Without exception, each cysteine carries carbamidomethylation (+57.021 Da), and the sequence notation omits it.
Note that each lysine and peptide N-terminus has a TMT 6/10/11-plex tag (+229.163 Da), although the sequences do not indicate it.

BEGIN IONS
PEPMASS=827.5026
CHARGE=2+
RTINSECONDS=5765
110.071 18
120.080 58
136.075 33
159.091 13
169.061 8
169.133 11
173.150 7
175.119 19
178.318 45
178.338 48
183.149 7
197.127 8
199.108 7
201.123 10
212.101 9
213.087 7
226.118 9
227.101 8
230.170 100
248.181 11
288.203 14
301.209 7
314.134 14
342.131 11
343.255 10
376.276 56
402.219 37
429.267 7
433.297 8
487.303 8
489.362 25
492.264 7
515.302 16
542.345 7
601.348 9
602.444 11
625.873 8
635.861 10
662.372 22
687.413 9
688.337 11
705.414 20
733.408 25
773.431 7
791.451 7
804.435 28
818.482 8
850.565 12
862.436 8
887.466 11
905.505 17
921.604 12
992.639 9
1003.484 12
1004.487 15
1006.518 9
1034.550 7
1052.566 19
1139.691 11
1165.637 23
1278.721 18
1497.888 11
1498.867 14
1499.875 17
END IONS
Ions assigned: 376.276 y1, 489.362 y2, 602.444 y3, 850.565 y5, 921.604 y6, 992.639 y7, 1139.691 y8, 402.219 b2, 515.302 b3, 662.372 b4, 733.408 b5, 804.435 b6, 905.505 b7, 1052.566 b8, 1165.637 b9, 1278.721 b10, 887.466 b7-18, 1034.550 b8-18, 487.303 a3, 705.414 a5, 818.482 parent-18^2+, 120.080 Imm-F, 230.170 cleaved tag
Rank 1: GDLFAATFLIK
Chance of being right: 99%
Molecular formula: C74[13C]8H130N14[15N]2O19; Theoretical neutral mass: 1652.9907 Da; Share of listed intensity explained: 52%; Bond coverage: 9 of 10; Neutral mass: 1652.991 Da

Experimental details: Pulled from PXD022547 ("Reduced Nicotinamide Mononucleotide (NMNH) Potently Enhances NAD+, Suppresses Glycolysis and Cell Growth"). The sample was prepared from Homo sapiens. Recorded for this sample: material: cultured cells. Proteins were digested with trypsin. Tandem mass spectra were obtained on Orbitrap Fusion Lumos by means of HCD fragmentation.